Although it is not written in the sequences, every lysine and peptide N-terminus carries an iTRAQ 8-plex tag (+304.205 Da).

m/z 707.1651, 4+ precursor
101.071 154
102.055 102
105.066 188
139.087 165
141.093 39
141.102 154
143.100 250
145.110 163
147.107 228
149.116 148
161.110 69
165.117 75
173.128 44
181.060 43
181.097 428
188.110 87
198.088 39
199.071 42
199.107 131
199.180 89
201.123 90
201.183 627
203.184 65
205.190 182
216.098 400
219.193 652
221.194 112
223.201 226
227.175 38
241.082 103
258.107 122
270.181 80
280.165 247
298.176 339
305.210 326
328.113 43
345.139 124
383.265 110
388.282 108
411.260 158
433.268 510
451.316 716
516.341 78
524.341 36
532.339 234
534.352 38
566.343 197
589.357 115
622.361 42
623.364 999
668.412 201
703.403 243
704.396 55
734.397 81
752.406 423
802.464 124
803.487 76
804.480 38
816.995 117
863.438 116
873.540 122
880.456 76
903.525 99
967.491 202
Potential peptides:
* QVGNVTKPTVIISQEGDK (99%)
Calculated monoisotopic mass: 2824.6426 Da
Intensity explained: 52%
Backbone bonds with an ion: 15 of 17
From protein: Cellular retinoic acid-binding protein 1 (A0A3Q1GP87)
Location: 32-49
Neutral mass: 2824.631 Da
Annotation: 101.071 -> immonium Q | 102.055 -> immonium E | 280.165 -> internal-PTV-H2O | 298.176 -> internal-PTV | 305.210 -> cleaved tag | 345.139 -> internal-SQE | 411.260 -> internal-PTVI | 433.268 -> b_1 | 451.316 -> y_1 | 524.341 -> internal-PTVII | 532.339 -> b_2 | 566.343 -> y_2 | 589.357 -> b_3 | 623.364 -> y_3 | 668.412 -> b_7++ | 703.403 -> b_4 | 734.397 -> y_4-H2O | 752.406 -> y_4 | 802.464 -> b_5 | 816.995 -> b_10++ | 863.438 -> y_5-NH3 | 873.540 -> b_11++ | 880.456 -> y_5 | 903.525 -> b_6 | 967.491 -> y_6

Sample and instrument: Species of origin: Acanthochromis polyacanthus. The sample: material: whole brain; time: juvenile, 5 weeks old; extract: protein, tryptic peptides, SCX fractionated; mixed channels: control and elevated CO2 (short-term, long-term, inter-generational) for sensitive and tolerant parental phenotypes. Peptides were generated by digestion with trypsin. Spectra were acquired on Q Exactive HF.